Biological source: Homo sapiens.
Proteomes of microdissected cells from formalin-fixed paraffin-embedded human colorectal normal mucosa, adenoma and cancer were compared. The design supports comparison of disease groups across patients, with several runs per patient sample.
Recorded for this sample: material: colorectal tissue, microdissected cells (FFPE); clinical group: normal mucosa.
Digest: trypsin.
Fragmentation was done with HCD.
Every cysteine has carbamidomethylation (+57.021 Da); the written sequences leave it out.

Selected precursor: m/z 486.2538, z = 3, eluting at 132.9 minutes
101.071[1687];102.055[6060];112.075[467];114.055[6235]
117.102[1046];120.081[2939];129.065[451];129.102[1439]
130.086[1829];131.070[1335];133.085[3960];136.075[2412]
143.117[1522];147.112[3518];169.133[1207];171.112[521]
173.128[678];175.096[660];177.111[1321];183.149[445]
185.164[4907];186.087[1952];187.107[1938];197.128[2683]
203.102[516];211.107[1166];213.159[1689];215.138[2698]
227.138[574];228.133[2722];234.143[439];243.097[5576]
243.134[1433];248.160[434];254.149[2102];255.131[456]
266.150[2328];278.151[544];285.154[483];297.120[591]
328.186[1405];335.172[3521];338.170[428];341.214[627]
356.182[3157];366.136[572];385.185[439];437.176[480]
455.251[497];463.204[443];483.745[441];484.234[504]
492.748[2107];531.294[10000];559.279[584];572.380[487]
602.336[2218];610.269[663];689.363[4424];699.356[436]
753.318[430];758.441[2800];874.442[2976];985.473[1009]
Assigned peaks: y_1 (147.11), y_2 (278.15), y_3 (335.17), y_5 (531.29), y_5++ (266.15), y_6 (602.34), y_7 (689.36), y_9 (874.44), b_1 (114.06), b_2 (243.10), b_3 (356.18), b_4 (455.25), y_1-H2O (129.10), y_1-NH3 (130.09), y_10-NH3 (985.47), y_10-H2O++ (492.75), b_3-H2O (338.17), a_3 (328.19), int PV-CO (169.13), int LV-CO (185.16), int QG (186.09), int PV (197.13), int LV (213.16), int EL-CO (215.14), int VQ (228.13), int EL (243.13), int PVG (254.15), int VQG (285.15), int LVQ (341.21), imm(Q) (101.07), imm(E) (102.06)
Top candidate: (+42.01)-AELVQGQSAPVGMK (99%)
Modifications: acetylation on the N-terminus
Formula: C62H105N17O21S
Monoisotopic mass: 1455.7392 Da
Precursor mass error: +0.3 ppm
Explained intensity: 72%
Cleavages seen: 11 of 13
Source protein: Far upstream element-binding protein 3 (FUBP3, Q96I24)
Organism: Homo sapiens
Neutral mass: 1455.740 Da
Residues the ladder does not order: G6-Q7, P10-V11